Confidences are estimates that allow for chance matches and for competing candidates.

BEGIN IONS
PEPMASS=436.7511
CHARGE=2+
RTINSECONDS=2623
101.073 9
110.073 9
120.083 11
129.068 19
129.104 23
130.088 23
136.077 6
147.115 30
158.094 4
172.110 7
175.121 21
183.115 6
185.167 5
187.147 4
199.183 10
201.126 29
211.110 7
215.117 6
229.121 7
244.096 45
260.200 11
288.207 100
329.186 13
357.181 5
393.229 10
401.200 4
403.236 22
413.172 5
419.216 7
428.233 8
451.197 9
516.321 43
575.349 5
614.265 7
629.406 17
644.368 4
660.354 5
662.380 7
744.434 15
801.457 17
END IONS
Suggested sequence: AGDIIDIR
Assignment confidence: high
Close rivals: none
Molecular formula: C37H65N11O13
Theoretical neutral mass: 871.4763 Da
Intensity explained: 63%
Bonds covered: 7 of 7
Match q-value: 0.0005
Observed mass: 871.488 Da
Residues whose order the peaks leave open: none
Assignments: 288.21 y2, 244.10 b3, 516.32 y4, 201.13 internal DI-CO, 403.24 y3, 175.12 y1, 129.07 b2, 629.41 y5, 801.46 y7, 744.43 y6, 329.19 a4, 101.07 a2, 428.23 precursor-NH3++, 229.12 internal DI, 357.18 b4, 158.09 y1-NH3

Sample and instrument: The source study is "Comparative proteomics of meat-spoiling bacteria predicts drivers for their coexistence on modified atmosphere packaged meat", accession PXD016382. Conditions of this sample: material: bacterial cells; medium: meat simulation medium; time: exponential growth phase. Enzyme: trypsin. Instrument: Q Exactive HF-X (fragmentation by HCD).